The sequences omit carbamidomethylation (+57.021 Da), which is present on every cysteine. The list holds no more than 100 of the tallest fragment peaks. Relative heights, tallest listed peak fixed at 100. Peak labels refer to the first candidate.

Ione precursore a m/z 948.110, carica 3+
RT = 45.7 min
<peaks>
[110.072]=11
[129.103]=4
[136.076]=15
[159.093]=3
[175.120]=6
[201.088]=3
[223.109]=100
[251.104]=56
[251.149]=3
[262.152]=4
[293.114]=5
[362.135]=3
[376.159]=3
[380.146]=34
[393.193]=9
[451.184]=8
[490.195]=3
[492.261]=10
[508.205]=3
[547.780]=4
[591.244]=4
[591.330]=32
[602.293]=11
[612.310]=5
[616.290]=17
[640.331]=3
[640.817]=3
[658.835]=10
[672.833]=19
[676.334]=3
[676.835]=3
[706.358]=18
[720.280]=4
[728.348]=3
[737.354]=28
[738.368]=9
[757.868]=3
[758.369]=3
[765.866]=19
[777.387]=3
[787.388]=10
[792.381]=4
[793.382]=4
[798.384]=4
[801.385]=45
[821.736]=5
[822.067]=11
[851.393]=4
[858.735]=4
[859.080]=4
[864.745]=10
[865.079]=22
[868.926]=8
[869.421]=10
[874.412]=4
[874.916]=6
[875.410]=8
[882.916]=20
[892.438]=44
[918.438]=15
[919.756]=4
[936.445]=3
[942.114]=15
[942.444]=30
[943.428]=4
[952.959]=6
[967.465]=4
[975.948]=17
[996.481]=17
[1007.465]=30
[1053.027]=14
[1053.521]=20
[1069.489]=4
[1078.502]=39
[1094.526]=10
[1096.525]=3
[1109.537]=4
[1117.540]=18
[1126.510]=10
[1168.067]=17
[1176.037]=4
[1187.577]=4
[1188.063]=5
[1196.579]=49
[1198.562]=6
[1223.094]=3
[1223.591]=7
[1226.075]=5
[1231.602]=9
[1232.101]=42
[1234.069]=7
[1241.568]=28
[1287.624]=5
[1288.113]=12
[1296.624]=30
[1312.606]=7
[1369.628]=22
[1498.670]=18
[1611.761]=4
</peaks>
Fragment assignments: 110.072 (imm H), 136.076 (imm Y), 159.093 (imm W), 175.120 (y1), 201.088 (int EA), 223.109 (a2), 251.104 (b2), 251.149 (int HL), 262.152 (y2), 293.114 (int YE), 362.135 (b3-H2O), 380.146 (b3), 393.193 (y3), 451.184 (b4), 490.195 (b5-H2O), 492.261 (y4), 508.205 (b5), 591.244 (b6-H2O), 591.330 (y5), 616.290 (b11(2+)), 672.833 (b12(2+)), 706.358 (y6), 720.280 (b7-H2O), 728.348 (b13-H2O(2+)), 737.354 (b13(2+)), 765.866 (b14(2+)), 792.381 (b15-H2O(2+)), 801.385 (b15(2+)), 821.736 (y22(3+)), 822.067 (y22(3+) 13C), 864.745 (y23(3+)), 865.079 (y23(3+) 13C), 874.916 (y15(2+)), 875.410 (y7-NH3), 882.916 (b16(2+)), 892.438 (y7), 918.438 (b17(2+)), 942.114 (parent-H2O(3+)), 942.444 (parent-NH3(3+)), 952.959 (y16(2+)), 975.948 (b18(2+)), 996.481 (y17(2+)), 1007.465 (y8), 1053.027 (y18(2+)), 1053.521 (y18(2+) 13C), 1078.502 (y9), 1117.540 (y19(2+)), 1126.510 (b20(2+)), 1168.067 (y20(2+)), 1176.037 (b21(2+)), 1187.577 (y21-H2O(2+)), 1188.063 (y21-NH3(2+)), 1196.579 (y21(2+)), 1223.094 (y22-H2O(2+)), 1223.591 (y22-NH3(2+)), 1232.101 (y22(2+)), 1241.568 (y10), 1288.113 (y23-NH3(2+)), 1296.624 (y23(2+)), 1312.606 (y11), 1369.628 (y12), 1498.670 (y13), 1611.761 (y14)
Peptide: SYEAGTEISRHLEGAYADWDVVMSR - 99%
PTMs: none; Molecular formula: C123H184N34O42S; Matched intensity: 85%; Bond coverage: 23 of 24; Protein's organism: Homo sapiens; Stretches of unproven order: S1-Y2

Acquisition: The sample derives from Homo sapiens. For digestion, trypsin was used. Note that fragmentation was by HCD.